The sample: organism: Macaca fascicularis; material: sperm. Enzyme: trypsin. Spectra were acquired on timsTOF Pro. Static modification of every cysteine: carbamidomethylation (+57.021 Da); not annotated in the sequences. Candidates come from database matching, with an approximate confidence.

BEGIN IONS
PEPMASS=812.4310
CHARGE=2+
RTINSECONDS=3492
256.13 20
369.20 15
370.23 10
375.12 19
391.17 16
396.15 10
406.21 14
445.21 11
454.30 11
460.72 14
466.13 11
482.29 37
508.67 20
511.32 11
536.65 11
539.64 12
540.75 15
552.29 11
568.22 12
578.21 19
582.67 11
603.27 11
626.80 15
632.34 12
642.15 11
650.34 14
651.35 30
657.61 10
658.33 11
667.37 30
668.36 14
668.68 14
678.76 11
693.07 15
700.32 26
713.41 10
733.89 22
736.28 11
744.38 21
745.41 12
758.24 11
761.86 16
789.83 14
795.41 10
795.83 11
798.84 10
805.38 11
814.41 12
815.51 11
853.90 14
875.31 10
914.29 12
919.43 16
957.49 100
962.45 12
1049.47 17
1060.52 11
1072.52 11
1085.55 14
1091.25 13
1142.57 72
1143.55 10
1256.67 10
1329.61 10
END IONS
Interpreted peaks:
- b3, 256.13
- b4, 369.20
- b5, 482.29
- b7-NH3, 650.34
- b7, 667.37
- y6, 745.41
- y8, 957.49
- y9, 1085.55
- y10, 1142.57
Potential peptides:
- TGPLLGQPDSLELQR (0.90)
Chemical formula: C70H118N20O24
Calculated monoisotopic mass: 1622.8628 Da
Precursor error: -9.4 ppm
Intensity explained: 30%
Backbone bonds with an ion: 6 of 14
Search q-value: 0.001
Observed mass: 1622.847 Da
Termini: one end was not made by the enzyme
Order not fixed by the main ion series: T1-P3, P8-D9, S10-R15